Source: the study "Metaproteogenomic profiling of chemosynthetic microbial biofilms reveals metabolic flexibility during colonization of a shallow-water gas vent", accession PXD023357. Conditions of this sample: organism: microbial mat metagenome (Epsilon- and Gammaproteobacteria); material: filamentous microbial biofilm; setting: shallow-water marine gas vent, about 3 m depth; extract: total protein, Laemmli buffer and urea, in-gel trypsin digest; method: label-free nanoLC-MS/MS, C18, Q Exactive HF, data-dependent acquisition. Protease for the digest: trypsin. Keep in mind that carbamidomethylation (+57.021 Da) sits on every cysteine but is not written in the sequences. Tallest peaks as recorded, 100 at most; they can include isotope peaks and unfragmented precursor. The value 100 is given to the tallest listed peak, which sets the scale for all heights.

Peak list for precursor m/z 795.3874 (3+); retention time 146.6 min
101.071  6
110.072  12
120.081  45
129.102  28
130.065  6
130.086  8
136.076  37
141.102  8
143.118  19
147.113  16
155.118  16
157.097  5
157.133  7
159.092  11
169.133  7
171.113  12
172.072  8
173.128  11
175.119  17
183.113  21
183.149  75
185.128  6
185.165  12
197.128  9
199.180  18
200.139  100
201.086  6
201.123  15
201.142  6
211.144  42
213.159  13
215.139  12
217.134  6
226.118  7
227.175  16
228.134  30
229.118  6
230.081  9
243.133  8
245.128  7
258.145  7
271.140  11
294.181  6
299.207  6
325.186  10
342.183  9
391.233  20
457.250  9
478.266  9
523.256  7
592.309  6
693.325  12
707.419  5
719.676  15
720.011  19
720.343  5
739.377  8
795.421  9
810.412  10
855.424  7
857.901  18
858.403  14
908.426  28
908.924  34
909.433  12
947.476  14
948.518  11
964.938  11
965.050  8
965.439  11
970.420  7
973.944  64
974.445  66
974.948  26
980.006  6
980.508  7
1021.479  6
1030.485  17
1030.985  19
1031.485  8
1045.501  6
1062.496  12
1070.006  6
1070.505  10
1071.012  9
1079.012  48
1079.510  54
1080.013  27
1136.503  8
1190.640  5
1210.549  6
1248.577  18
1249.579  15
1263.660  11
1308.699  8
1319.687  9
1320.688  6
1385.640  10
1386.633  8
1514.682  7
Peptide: NLPIMTSIEHWDHAFNSPFK [0.50]; else NLPIMTSLEHWDHAFNSPFK [0.50]
The I/L forms fit the peaks equally well.
Observed mass: 2383.140 Da
Peak assignments for the leading candidate: a2 200.14; internal-LP-28 183.15; y16^2 M+1 974.45; y16^2 973.94; y18^2 M+1 1079.51; y18^2 1079.01; imm(F) 120.08; internal-LP 211.14; y15^2 M+1 908.92; b2 228.13; y15^2 908.43; y1-18 129.10; y18^2 M+2 1080.01; y16^2 M+2 974.95; internal-SI-18 183.11; y3 391.23; y18^3 M+1 720.01; y17^2 M+1 1030.99; y10 1248.58; y14^2 857.90; y17^2 1030.49; y1 147.11; y18^3 719.68; internal-SI 201.12; y10 M+1 1249.58; y14^2 M+1 858.40; y8 947.48; internal-IE-28 215.14; y15^2 M+2 909.43; y11^2 693.33; y9 1062.50; imm(H) 110.07; y16-18^2 M+1 965.44; internal-SI-28 173.13; imm(W) 159.09; y16-18^2 964.94; y18-17^2 1070.51; y11 1385.64; b3 325.19; y7 810.41; internal-PIM 342.18; y18-17^2 M+1 1071.01; y4 478.27; internal-IE 243.13; y17^2 M+2 1031.49; y1-17 130.09; y6 739.38; y11 M+1 1386.63; y12 1514.68; internal-PF 245.13; a2 M+1 201.14; y5 592.31; y18-18^2 1070.01; y17-18^2 1021.48; y2 294.18; internal-PF-28 217.13; y18^3 M+2 720.34